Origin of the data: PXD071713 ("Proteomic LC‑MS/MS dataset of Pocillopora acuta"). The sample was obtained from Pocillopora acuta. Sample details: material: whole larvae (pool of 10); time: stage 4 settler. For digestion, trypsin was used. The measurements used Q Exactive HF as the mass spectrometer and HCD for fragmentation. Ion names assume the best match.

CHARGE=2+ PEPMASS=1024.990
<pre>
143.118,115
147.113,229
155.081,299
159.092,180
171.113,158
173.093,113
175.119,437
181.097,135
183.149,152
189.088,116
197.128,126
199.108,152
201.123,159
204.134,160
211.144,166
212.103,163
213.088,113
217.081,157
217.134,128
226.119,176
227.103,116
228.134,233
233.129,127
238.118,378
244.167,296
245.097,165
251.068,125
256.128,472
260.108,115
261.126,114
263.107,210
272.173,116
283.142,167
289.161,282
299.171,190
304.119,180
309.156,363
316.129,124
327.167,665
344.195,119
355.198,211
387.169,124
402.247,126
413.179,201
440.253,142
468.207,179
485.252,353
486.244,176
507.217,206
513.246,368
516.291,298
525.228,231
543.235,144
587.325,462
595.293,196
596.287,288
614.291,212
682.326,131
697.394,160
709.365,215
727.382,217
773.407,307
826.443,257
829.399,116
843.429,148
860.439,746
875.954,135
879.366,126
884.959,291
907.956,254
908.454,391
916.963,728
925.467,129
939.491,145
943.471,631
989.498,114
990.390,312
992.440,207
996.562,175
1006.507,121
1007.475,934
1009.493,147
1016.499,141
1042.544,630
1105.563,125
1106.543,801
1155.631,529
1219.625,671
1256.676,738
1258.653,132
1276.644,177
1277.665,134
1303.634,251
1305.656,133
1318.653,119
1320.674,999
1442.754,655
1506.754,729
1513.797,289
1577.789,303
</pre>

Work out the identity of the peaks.
W immonium	159.09
y_1	175.12
a_2	189.09
b_2	217.08
int(PGT-H2O)	238.12
int(PGT)	256.13
y_2	289.16
int(ANI)	299.17
int(PGTA)	327.17
y_3	402.25
int(WANI)	485.25
int(PGTAW)	513.25
y_4	516.29
b_6-H2O	525.23
y_5	587.33
int(PGTAWT)	614.29
y_6	773.41
y_7	860.44
y_16-CH4SO++	884.96
y_16-H2O++	907.96
y_16-NH3++	908.45
y_16++	916.96
y_8-CH4SO	943.47
y_8	1007.48
y_9-CH4SO	1042.54
y_9	1106.54
y_10-CH4SO	1155.63
y_10	1219.63
y_11-CH4SO	1256.68
y_11	1320.67
y_12-CH4SO	1442.75
y_12	1506.75
y_13-CH4SO	1513.80
y_13	1577.79

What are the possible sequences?
SEPGTAWTLVM(ox)SWANINR (0.90)

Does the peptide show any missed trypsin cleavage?
Count: 0.

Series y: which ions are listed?
y1, y2, y3, y4, y5, y6, y7, y8, y9, y10, y11, y12, y13 and y16.